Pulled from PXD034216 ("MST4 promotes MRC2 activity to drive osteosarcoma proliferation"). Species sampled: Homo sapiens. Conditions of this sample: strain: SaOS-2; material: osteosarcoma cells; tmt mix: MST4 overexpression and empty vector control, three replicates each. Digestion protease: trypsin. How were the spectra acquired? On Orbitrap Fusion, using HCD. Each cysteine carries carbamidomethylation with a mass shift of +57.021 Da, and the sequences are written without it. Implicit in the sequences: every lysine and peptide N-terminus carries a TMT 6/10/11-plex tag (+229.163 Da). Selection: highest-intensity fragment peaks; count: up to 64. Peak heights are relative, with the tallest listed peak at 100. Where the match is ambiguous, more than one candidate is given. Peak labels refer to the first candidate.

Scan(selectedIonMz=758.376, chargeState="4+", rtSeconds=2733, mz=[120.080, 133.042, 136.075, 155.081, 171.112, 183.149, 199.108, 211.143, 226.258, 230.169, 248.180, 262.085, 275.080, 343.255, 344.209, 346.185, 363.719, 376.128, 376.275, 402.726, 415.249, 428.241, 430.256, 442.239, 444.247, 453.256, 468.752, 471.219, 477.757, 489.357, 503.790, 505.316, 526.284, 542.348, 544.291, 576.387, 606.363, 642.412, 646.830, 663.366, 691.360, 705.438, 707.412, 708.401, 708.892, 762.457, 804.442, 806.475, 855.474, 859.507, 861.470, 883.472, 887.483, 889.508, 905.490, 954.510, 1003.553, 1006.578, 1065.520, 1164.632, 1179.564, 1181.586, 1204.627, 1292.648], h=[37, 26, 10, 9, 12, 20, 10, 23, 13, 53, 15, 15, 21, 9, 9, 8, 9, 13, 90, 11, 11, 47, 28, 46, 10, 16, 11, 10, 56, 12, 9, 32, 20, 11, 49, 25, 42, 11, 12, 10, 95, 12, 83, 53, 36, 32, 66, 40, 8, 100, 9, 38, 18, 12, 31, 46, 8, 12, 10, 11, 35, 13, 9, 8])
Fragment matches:
mz,ion
120.080,immonium F
133.042,immonium C(cam)
171.112,PT-CO internal
183.149,IP-CO internal
199.108,PT internal
211.143,IP internal
230.169,tag ion
262.085,TC internal
275.080,CN internal
344.209,b1
376.128,TCN internal
376.275,y1
415.249,b2
468.752,y6-NH3²⁺
471.219,PTSNA internal
505.316,y2
526.284,b3-H2O
544.291,b3
606.363,y3
663.366,a4
691.360,b4
707.412,y4
804.442,b5
806.475,y5
887.483,b6-H2O
905.490,b6
1003.553,y7-CH4SO
1065.520,b7
1179.564,b8
1204.627,y9-CH4SO
1292.648,b9
Possible sequences:
1) NAEFLTCNIPTSNASNNM[Oxidation]VTTEK | confident, 99%
PTMs: oxidation on M18 | Formula: C121[13C]8H210N32[15N]2O45S2 | Backbone bonds with an ion: 14 of 22 | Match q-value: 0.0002 | Taxon: Homo sapiens